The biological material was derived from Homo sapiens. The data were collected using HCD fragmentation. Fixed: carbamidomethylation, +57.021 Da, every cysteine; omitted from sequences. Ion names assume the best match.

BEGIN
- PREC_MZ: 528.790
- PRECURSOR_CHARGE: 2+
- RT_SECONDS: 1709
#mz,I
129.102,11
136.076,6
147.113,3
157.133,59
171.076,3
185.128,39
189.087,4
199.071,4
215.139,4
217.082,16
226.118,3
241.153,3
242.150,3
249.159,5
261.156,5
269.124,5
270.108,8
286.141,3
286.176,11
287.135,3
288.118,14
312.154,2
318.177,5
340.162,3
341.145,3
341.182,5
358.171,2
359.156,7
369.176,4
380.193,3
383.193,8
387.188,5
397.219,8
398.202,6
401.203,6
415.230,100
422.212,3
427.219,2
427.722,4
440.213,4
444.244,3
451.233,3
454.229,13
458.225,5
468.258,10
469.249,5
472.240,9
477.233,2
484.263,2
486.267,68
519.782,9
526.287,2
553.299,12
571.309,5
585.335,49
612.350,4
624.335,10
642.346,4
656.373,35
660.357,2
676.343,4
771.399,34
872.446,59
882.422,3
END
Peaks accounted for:
147.113,y_1
261.156,y_2
318.177,y_3
415.230,y_4
486.267,y_5
585.335,y_6
656.373,y_7
771.399,y_8
872.446,y_9
185.128,b_2
286.176,b_3
401.203,b_4
472.240,b_5
571.309,b_6
642.346,b_7
129.102,y_1-H2O
397.219,y_4-H2O
398.202,y_4-NH3
427.722,y_9-H2O++
484.263,y_10-H2O++
383.193,b_4-H2O
454.229,b_5-H2O
553.299,b_6-H2O
624.335,b_7-H2O
157.133,a_2
444.244,a_5
519.782,prec-H2O++
189.087,internal TD-CO
199.071,internal TD-H2O
215.139,internal LT
217.082,internal TD
226.118,internal APG
242.150,internal AVA
269.124,internal PGN
270.108,internal TDA-H2O
286.141,internal DAV
288.118,internal TDA
340.162,internal APGN
387.188,internal TDAV
Hits: {"ALTDAVAPGNK": 0.99}
Modified residues: none
Calculated mass: 1055.5611 Da
From protein: Ribosome quality control complex subunit TCF25 (TCF25, Q9BQ70)
Measured neutral mass: 1055.565 Da
Residues the ladder does not order: A1-L2